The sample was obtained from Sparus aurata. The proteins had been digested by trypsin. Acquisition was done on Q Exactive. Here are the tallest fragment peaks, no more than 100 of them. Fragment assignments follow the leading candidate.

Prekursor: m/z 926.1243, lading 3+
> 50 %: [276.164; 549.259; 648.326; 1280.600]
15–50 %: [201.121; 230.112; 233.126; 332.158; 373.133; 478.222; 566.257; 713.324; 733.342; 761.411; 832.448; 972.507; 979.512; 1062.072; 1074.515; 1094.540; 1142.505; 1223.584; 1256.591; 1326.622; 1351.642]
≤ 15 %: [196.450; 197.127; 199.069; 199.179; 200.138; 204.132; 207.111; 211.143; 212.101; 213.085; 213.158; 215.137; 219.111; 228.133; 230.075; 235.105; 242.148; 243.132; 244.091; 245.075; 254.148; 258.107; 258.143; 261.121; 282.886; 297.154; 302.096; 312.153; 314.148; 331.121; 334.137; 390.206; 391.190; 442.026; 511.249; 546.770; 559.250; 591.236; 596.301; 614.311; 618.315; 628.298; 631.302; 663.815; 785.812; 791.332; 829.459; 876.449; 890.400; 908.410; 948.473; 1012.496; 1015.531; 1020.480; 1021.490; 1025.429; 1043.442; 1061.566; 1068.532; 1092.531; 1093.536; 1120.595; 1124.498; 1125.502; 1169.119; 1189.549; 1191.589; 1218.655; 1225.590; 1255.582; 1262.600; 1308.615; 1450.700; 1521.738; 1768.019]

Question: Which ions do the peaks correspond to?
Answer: y2 276.164, y3 391.190, y4 478.222, y5 549.259, y6 648.326, y7 761.411, y8 832.448, y9 979.512, y10 1094.540, y11 1223.584, y12 1280.600, y13 1351.642, y14 1450.700, y15 1521.738, b2 235.105, b3 332.158, b5 566.257, b6 713.324, b10 1043.442, b11 1142.505, b12 1255.582, b13 1326.622, y6-NH3 631.302, y12-H2O 1262.600, b3-H2O 314.148, b10-H2O 1025.429, b11-H2O 1124.498, b13-H2O 1308.615, a2 207.111, internal TV 201.121, internal VL 213.158, internal AF 219.111, internal VAG 228.133, internal N[Deamidated]GG 230.075, internal PY-CO 233.126, internal AVA 242.148, internal ED 245.075, internal AGE 258.107, internal GTV 258.143, internal PY 261.121, internal GED 302.096, internal N[Deamidated]GGT 331.121, internal AFN[Deamidated] 334.137, internal AGED 373.133, b11-H2O M+1 1125.502, b12 M+1 1256.591

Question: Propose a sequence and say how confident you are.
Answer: FSPYAFN[Deamidated]GGTVLAVAGEDFAIVASDTR
Est. probability: 90%
Lower-ranked matches: none close

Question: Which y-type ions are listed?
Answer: y2, y3, y4, y5, y6, y7, y8, y9, y10, y11, y12, y13, y14 and y15.